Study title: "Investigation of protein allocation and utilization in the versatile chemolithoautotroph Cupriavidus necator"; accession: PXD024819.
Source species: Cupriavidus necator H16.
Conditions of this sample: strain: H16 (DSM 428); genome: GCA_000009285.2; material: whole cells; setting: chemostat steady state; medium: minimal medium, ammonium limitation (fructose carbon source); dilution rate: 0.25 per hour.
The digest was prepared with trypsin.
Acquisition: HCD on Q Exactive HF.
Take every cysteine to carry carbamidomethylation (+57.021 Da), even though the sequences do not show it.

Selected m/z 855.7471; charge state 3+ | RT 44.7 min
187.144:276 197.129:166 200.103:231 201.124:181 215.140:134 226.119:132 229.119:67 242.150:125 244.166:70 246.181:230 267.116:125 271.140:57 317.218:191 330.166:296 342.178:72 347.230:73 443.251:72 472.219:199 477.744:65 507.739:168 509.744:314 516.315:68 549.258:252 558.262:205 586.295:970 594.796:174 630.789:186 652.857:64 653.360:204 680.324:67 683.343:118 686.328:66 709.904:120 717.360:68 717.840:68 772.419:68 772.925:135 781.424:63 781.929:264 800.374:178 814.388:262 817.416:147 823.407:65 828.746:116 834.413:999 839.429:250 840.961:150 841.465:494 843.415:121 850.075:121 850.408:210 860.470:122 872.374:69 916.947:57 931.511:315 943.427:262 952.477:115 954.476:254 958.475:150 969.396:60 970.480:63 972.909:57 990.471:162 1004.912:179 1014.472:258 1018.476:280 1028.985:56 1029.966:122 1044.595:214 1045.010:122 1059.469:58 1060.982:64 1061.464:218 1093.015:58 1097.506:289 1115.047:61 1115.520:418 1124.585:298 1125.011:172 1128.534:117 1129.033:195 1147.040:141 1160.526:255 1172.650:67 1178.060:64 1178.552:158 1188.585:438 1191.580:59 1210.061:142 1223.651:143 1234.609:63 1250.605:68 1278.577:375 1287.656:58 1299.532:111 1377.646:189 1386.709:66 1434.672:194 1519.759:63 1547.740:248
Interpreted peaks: int AQ (200.10), int VT (201.12), y2 (246.18), int AQA (271.14), y3 (317.22), b6^2+ (342.18), b8^2+ (472.22), y8-64^2+ (477.74), b9^2+ (507.74), y8^2+ (509.74), y5 (516.32), b10-18^2+ (549.26), b10^2+ (558.26), b5 (586.30), y10^2+ (594.80), b11-18^2+ (630.79), b12-18^2+ (680.32), b6 (683.34), y6-17 (717.36), b13^2+ (717.84), b7 (814.39), y7-64 (817.42), prec-64^3+ (834.41), prec-17^3+ (850.08), prec-17^3+ iso1 (850.41), b8 (943.43), y8-64 (954.48), y17-64^2+ (958.48), y17^2+ (990.47), b9 (1014.47), y8 (1018.48), b18^2+ (1060.98), b10-18 (1097.51), b10 (1115.52), y10-64 (1124.59), b19^2+ (1125.01), b20^2+ (1160.53), y10 (1188.59), b21^2+ (1210.06), y11-64 (1223.65), b11 (1278.58), y11 (1287.66), b12 (1377.65), y12-64 (1386.71), b13 (1434.67), a14 (1519.76), b14 (1547.74)
Top hit: RVTNDPMEATYVGIHM(+15.99)W(+31.99)AQAVK (90%)
Modifications: oxidation on M16 and dioxidation on W17 | Formula: C111H173N31O35S2 | Precursor error: +1.7 ppm | Share of listed intensity explained: 60% | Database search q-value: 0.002 | Observed mass: 2564.219 Da